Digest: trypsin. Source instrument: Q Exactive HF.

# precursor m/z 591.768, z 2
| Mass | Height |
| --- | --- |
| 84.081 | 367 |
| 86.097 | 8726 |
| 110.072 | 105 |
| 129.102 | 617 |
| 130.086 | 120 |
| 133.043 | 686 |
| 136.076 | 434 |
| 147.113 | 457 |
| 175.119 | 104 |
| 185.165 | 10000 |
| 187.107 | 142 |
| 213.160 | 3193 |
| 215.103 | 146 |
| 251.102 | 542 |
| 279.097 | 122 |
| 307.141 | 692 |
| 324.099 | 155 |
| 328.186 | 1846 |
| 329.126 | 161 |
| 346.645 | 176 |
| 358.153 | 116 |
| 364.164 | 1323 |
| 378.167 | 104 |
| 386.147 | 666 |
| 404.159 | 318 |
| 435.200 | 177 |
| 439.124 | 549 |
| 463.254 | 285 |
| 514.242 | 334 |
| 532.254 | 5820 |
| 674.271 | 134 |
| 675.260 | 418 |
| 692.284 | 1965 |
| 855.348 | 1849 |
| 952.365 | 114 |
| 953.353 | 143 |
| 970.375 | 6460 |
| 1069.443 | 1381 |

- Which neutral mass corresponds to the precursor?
  That works out to 1181.521 Da: (m/z − 1.00728) × 2.

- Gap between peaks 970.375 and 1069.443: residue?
  The distance between the peaks is 99.068, which fits the residue mass of valine (V), 99.068.

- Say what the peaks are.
  147.113  y1
307.141  y2
364.164  y3
435.200  y4
532.254  y5
692.284  y6
346.645  y6²⁺
855.348  y7
970.375  y8
1069.443  y9
213.160  b2
328.186  b3
129.102  y1-H2O
130.086  y1-NH3
675.260  y6-NH3
952.365  y8-H2O
953.353  y8-NH3
185.165  a2
187.107  VD-CO internal
215.103  VD internal
251.102  DY-CO internal
279.097  DY internal
324.099  YC(+57.02) internal
329.126  C(+57.02)PA internal
378.167  VDY internal
386.147  C(+57.02)PAG internal
84.081  K-NH3 immonium
86.097  L/I immonium
133.043  C(cam) immonium
136.076  Y immonium

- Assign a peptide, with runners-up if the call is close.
    IVDYC(+57.02)PAGC(+57.02)K: 0.99

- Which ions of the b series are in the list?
  b2 and b3.

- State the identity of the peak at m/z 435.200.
  That's y4 at m/z 435.200, in other words the last 4 residues (AGCK), charge 1+.